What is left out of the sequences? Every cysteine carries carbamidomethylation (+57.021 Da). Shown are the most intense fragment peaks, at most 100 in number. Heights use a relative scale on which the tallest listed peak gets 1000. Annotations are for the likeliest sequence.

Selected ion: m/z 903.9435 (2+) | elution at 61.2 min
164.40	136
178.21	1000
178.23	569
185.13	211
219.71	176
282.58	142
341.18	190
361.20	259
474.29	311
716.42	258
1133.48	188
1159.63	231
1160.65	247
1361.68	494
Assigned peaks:
y2 +WR 361.20
y3 +I 474.29
y4 +K[+114.0429] 716.42
y8 1159.63
y10 +SD 1361.68
b2 +IA 185.13
Sequence: IATCSDDNTLK[+114.0429]IWR
Posterior probability: 0.90
Close rivals: none
Chemical formula: C76H123N23O26S
Intensity explained: 40%
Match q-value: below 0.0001
Source protein: Denticleless protein homolog (DTL, Q9NZJ0)
Order not shown by the fragments: I1-A2, T3-C4, S5-D6, D7-L10, W13-R14

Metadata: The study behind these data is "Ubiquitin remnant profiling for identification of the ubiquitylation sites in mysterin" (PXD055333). The sample was sourced from Homo sapiens. Sample conditions: strain: HEK293T; material: cells; genotype: mysterin wild type overexpression; extract: K-ε-GG ubiquitin remnant peptide enrichment. Proteins were proteolysed with trypsin. MS2 spectra: HCD, acquired on Orbitrap Fusion Lumos.